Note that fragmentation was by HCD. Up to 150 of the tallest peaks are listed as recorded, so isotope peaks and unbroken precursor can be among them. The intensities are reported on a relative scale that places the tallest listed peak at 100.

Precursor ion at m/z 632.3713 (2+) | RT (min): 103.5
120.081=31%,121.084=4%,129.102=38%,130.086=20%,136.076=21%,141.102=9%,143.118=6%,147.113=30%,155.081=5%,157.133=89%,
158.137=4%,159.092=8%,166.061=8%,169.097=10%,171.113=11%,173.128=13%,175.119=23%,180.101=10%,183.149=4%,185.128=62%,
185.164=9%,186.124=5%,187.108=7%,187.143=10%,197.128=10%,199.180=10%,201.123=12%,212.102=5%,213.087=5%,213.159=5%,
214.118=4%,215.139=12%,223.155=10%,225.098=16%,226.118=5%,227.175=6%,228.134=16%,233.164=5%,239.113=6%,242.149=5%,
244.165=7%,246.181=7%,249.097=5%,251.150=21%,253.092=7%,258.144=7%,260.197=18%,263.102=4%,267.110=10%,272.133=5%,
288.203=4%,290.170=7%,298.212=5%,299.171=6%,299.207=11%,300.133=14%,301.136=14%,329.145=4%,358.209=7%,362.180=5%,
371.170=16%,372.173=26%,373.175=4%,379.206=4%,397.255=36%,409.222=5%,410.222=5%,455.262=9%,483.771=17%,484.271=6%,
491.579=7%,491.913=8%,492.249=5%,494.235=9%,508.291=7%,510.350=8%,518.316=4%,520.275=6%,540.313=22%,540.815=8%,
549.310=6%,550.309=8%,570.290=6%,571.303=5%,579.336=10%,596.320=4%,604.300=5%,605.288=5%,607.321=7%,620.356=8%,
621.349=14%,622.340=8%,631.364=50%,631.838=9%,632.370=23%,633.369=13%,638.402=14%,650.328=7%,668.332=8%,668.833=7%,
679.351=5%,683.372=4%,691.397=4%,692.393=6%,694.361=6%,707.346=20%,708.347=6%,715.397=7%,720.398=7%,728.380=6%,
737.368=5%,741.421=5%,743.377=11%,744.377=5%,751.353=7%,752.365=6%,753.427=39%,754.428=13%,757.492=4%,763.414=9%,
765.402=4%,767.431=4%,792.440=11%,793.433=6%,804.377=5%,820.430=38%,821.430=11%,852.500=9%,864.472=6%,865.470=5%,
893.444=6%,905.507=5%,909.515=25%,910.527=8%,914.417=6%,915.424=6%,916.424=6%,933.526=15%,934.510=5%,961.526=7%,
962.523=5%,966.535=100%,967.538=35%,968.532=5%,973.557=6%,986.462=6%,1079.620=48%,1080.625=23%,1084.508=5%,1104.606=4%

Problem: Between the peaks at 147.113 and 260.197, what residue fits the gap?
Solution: Gap 113.084: leucine or isoleucine (L/I), residue mass 113.084.

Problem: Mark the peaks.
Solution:
y1 147.113
y2 260.197
y3 397.255
y5 638.402
y6 753.427
y7 852.500
y8 909.515
y8(2+) 455.262
y9 966.535
y9(2+) 483.771
y10 1079.620
y10(2+) 540.313
b2 185.128
b3 298.212
y1-H2O 129.102
y1-NH3 130.086
a2 157.133
p(2+) 632.370
internal-LG-CO 143.118
internal-LG 171.113
internal-IL-CO 199.180
internal-GGV 214.118
internal-IH-CO 223.155
internal-IL 227.175
internal-LGG 228.134
internal-QI 242.149
internal-IH 251.150
internal-GGVD 329.145
internal-QIH 379.206
internal-DQIH 494.235
a2 iso1 158.137
y9(2+) iso1 484.271
y10(2+) iso1 540.815
y6 iso1 754.428
y9 iso1 967.538
y10 iso1 1080.625

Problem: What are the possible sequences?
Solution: AILGGVDQIHIK
Estimated probability: 0.99

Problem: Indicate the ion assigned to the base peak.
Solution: That peak, m/z 966.535, is y9: the last 9 residues (GGVDQIHIK), charge 1+.